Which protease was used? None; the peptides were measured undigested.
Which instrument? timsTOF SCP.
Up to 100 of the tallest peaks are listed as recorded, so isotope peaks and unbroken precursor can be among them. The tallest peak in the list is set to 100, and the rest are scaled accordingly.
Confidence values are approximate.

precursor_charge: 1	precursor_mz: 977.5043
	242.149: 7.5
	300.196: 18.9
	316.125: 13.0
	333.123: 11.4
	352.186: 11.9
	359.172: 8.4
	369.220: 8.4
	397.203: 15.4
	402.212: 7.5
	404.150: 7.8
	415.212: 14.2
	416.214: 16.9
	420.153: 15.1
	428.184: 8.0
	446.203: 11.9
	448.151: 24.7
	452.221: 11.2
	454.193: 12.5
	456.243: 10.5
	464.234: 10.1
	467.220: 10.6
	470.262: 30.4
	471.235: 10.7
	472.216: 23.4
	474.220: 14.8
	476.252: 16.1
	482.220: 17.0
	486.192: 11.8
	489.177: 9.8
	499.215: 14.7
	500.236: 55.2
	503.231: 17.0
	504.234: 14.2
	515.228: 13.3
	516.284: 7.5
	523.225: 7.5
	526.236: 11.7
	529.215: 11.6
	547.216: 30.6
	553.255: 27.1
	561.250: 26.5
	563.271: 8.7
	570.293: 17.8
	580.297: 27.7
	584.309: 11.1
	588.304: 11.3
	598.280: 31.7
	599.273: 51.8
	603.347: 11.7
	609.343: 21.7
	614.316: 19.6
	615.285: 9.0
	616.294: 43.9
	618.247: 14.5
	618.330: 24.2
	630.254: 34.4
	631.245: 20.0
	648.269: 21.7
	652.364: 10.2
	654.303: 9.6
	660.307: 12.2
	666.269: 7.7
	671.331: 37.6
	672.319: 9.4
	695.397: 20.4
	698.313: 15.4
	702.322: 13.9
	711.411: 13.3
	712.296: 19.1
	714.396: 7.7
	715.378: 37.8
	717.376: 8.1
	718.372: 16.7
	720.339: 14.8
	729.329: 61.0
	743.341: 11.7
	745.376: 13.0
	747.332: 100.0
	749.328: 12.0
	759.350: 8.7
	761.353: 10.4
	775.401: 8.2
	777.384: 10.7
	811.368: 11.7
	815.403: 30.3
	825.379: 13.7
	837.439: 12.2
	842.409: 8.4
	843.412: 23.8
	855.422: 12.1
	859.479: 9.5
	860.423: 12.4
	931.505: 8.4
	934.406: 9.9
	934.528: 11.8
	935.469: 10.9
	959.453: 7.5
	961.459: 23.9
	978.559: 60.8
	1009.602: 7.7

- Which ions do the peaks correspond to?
  476.252,y4
563.271,y5
777.384,y7
300.196,b3
415.212,b4
616.294,b6
747.332,b7
860.423,b8
660.307,y6-18
759.350,y7-18
397.203,b4-18
598.280,b6-18
599.273,b6-17
729.329,b7-18
842.409,b8-18
843.412,b8-17
588.304,a6
959.453,prec-18
333.123,SNM internal
359.172,NML internal
446.203,SNML internal
448.151,DSNM internal

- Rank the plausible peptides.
  SLVDSNMLV
Confidence in the match: very high, 99%

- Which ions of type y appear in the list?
  y4, y5 and y7.

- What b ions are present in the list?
  b3, b4, b6, b7 and b8.